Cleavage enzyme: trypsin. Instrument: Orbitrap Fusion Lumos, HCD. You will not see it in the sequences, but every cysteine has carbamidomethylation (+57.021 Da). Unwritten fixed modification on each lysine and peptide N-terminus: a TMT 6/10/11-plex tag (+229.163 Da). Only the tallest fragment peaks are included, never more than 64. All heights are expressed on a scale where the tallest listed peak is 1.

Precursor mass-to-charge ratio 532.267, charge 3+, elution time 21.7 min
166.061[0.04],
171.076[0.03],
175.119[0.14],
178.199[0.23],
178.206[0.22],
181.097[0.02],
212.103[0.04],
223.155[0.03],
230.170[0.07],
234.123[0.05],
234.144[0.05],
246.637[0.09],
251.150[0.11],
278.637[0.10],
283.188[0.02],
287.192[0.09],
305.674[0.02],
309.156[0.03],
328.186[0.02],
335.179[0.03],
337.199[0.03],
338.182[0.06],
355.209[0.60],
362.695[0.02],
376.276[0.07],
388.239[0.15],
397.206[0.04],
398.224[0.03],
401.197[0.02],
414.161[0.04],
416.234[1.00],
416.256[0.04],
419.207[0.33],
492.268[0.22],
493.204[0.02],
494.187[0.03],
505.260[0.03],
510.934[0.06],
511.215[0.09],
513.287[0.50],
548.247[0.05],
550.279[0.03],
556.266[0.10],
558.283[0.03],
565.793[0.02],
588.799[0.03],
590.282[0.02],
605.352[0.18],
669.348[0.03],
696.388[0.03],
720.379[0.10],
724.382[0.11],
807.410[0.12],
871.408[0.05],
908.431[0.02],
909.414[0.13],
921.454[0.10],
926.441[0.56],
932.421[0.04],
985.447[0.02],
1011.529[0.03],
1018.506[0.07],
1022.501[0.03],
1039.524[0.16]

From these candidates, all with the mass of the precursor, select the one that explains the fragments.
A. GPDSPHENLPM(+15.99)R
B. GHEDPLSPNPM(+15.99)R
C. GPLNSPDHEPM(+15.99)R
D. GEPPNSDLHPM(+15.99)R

Final answer: D, GEPPNSDLHPM(+15.99)R. Matched b and y ion counts: 4 for A, 4 for B, 5 for C and 16 for D.

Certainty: almost certain, 99%
Assignments: [(175.12, "y1"), (212.10, "int PN"), (223.16, "int LH-CO"), (230.17, "tag ion"), (246.64, "y4-CH4SO++"), (251.15, "int LH"), (278.64, "y4++"), (287.19, "b1"), (309.16, "int PPN"), (335.18, "y5++"), (355.21, "y3-CH4SO"), (388.24, "a2"), (398.22, "b2-H2O"), (401.20, "y3-H2O"), (414.16, "int PNSD"), (416.23, "b2"), (419.21, "y3"), (492.27, "y4-CH4SO"), (510.93, "prec-CH4SO+++"), (511.22, "int PPNSD"), (513.29, "b3"), (556.27, "y4"), (558.28, "y10-CH4SO++"), (588.80, "b9++"), (590.28, "y10++"), (605.35, "y5-CH4SO"), (669.35, "y5"), (696.39, "a5"), (720.38, "y6-CH4SO"), (724.38, "b5"), (807.41, "y7-CH4SO"), (871.41, "y7"), (908.43, "b7-H2O"), (909.41, "b7-NH3"), (921.45, "y8-CH4SO"), (926.44, "b7"), (985.45, "y8"), (1011.53, "a8"), (1018.51, "y9-CH4SO"), (1022.50, "b8-NH3"), (1039.52, "b8")]